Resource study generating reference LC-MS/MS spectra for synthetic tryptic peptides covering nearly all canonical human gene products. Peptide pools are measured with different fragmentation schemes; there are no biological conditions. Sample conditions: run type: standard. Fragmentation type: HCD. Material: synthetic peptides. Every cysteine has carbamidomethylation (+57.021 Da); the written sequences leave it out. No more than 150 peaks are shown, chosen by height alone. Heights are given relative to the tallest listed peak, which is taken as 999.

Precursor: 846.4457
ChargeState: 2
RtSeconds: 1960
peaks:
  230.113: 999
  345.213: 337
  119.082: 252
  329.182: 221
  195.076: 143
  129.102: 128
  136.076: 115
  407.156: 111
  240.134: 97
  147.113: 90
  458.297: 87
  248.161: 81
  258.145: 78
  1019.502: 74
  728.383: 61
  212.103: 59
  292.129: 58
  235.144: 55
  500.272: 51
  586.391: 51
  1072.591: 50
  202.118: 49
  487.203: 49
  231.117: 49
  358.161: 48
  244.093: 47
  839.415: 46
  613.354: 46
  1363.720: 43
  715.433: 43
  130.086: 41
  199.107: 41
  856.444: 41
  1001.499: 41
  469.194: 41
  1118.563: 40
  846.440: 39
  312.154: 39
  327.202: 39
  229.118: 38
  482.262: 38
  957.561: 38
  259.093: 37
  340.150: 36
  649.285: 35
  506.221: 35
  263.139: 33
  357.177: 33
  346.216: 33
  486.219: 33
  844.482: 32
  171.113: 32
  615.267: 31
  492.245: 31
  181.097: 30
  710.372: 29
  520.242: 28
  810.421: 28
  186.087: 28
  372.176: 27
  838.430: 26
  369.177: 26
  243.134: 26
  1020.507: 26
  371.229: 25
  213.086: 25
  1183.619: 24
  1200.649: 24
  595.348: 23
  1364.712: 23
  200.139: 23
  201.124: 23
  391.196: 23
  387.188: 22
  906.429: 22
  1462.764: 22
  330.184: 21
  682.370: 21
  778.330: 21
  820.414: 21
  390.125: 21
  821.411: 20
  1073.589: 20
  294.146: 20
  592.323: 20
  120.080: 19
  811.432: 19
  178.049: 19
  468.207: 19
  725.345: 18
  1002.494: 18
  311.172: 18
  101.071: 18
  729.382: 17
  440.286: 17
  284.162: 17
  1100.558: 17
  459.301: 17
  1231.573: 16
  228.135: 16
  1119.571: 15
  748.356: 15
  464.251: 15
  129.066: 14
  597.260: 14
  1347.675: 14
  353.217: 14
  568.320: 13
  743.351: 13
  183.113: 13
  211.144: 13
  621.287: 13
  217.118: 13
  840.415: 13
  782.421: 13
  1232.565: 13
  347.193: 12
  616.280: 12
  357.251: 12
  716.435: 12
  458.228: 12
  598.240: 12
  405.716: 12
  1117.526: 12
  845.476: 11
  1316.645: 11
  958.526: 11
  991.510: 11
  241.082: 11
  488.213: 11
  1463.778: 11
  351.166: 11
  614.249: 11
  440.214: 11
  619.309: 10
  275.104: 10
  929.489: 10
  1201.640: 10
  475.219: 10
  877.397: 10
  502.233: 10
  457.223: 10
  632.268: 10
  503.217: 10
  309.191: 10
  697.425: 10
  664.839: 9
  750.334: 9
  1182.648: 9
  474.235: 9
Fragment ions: y_1+ = 147.113, y_2+ = 248.161, y_3+ = 345.213, y_4+ = 458.297, y_5+ = 586.391, y_6+ = 715.433, y_7+ = 844.482, y_8+ = 957.561, y_9+ = 1072.591, y_10+ = 1200.649, y_11+ = 1363.720, y_12+ = 1462.764, b_2+ = 230.113, b_3+ = 329.182, b_4+ = 492.245, b_11+ = 1347.675, y_1-H2O+ = 129.102, y_1-NH3+ = 130.086, y_3-H2O+ = 327.202, y_4-H2O+ = 440.286, y_6-H2O+ = 697.425, y_10-H2O+ = 1182.648, y_10-NH3+ = 1183.619, b_2-H2O+ = 212.103, b_2-NH3+ = 213.086, b_3-H2O+ = 311.172, b_3-NH3+ = 312.154, b_4-H2O+ = 474.235, b_4-NH3+ = 475.219, a_2+ = 202.118, a_4+ = 464.251, PT-CO internal = 171.113, PT-H2O internal = 181.097, PT internal = 199.107, QV-CO internal = 200.139, DL-CO internal = 201.124, LP internal = 211.144, QV internal = 228.135, DL internal = 229.118, VY-CO internal = 235.144, EK-H2O internal = 240.134, EE-H2O internal = 241.082, LE internal = 243.134, QD internal = 244.093, EK internal = 258.145, EE internal = 259.093, VY internal = 263.139, YQ internal = 292.129, DLE-H2O internal = 340.150, EKL-H2O internal = 353.217, QDL internal = 357.177, DLE internal = 358.161, EEK-H2O internal = 369.177, EKL internal = 371.229, LEE internal = 372.176, EEK internal = 387.188, QVY internal = 391.196, YQD internal = 407.156, QDLE internal = 486.219, DLEE internal = 487.203, LEEK internal = 500.272, VYQD internal = 506.221, YQDL internal = 520.242, imm Q = 101.071, imm Y = 136.076, b_2+ isotope = 231.117, b_3+ isotope = 330.184, y_3+ isotope = 346.216, y_4+ isotope = 459.301, y_6+ isotope = 716.435, y_9+ isotope = 1073.589, y_11+ isotope = 1364.712, y_12+ isotope = 1463.778
Plausible peptides:
#1 TQVYQDLEEKLPTK - 99%
Elemental formula: C75H122N18O26
Calculated mass: 1690.8778 Da
Matched intensity: 69%
Bond coverage: 12 of 13
Order taken from the database: T1-Q2